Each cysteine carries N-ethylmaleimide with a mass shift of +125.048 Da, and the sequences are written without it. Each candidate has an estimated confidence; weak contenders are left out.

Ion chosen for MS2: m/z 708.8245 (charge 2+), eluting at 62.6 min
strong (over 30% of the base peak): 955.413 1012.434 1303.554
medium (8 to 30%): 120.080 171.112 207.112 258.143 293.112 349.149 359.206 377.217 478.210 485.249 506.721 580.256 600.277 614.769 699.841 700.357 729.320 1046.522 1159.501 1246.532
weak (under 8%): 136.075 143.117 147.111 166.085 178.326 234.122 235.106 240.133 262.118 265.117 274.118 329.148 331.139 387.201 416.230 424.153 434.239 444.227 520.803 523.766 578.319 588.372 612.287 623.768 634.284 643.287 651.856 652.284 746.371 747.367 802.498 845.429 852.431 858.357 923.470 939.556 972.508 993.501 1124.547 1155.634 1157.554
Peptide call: IGSFGPEEDRYF (confidence 99%)
Mods: none | Calculated monoisotopic mass: 1415.6357 Da | Matched intensity: 70% | Cleavages seen: 11 of 11 | Order taken from the database: none
Explained peaks:
120.080,immonium F
136.075,immonium Y
143.117,a2
166.085,y1
171.112,b2
207.112,int. SF-CO
235.106,int. SF
240.133,b3-H2O
258.143,b3
329.148,y2
349.149,int. GSFG
387.201,b4-H2O
444.227,b5-H2O
478.210,y7²⁺
485.249,y3
506.721,y8²⁺
580.256,y9²⁺
600.277,y4
614.769,y10-H2O²⁺
623.768,y10²⁺
643.287,y11-H2O²⁺
652.284,y11²⁺
729.320,y5
858.357,y6
955.413,y7
1012.434,y8
1159.501,y9
1246.532,y10
1303.554,y11

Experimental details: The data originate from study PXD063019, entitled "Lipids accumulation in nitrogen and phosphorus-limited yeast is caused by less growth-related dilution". Species in the dataset: Yarrowia lipolytica and Rhodotorula toruloides. Sample details: strain: IFO0880; material: cells; method: label-free data-dependent acquisition, Orbitrap Fusion Lumos. Cleavage enzyme: trypsin. MS/MS fragmentation: HCD.